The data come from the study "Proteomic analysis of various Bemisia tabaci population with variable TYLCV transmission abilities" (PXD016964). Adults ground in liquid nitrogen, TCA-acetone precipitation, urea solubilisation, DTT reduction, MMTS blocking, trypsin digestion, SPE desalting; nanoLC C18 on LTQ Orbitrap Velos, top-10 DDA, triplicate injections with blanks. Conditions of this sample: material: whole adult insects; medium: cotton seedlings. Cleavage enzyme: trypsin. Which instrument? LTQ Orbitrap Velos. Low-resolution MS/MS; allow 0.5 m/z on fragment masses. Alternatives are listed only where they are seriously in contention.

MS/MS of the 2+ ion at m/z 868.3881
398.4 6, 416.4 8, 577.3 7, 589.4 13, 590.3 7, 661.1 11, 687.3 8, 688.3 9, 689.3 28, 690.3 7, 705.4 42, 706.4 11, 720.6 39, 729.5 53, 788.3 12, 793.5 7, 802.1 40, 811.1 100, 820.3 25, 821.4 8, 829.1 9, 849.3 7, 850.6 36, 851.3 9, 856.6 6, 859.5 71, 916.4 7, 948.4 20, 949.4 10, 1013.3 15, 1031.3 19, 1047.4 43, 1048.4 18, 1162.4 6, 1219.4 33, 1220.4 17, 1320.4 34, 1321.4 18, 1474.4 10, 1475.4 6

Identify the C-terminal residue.
Arginine, written R.

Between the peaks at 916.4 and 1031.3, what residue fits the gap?
The gap is 114.9, which matches aspartate (D), residue mass 115.0.

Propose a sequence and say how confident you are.
DYHTGDVKDQWESR
Confidence in the match: 99%
Alternative assignments: none

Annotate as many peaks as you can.
577.3 = y4, 661.1 = a6 or y11^2, 687.3 = y5-H2O, 688.3 = y5-NH3, 689.3 = b6, 690.3 = b6 M+1, 705.4 = y5, 706.4 = y5 M+1, 729.5 = y12^2, 788.3 = b7, 811.1 = y13^2, 820.3 = y6, 821.4 = y6 M+1, 859.5 = p-H2O^2, 916.4 = b8, 948.4 = y7, 949.4 = y7 M+1, 1013.3 = b9-H2O, 1031.3 = b9, 1047.4 = y8, 1048.4 = y8 M+1, 1162.4 = y9, 1219.4 = y10, 1220.4 = y10 M+1, 1320.4 = y11, 1321.4 = y11 M+1, 1474.4 = b12, 1475.4 = b12 M+1

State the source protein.
Cuticular protein (BEMITA_LOCUS6247, A0A9P0G4X8), residues 83 to 96.

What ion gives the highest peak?
Ion: y13^2. m/z: 811.1. Corresponds to the last 13 residues (YHTGDVKDQWESR), charge 2+.

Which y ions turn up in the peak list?
y4, y5, y6, y7, y8, y9, y10, y11, y12 and y13.

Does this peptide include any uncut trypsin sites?
Missed sites: 1, after K8.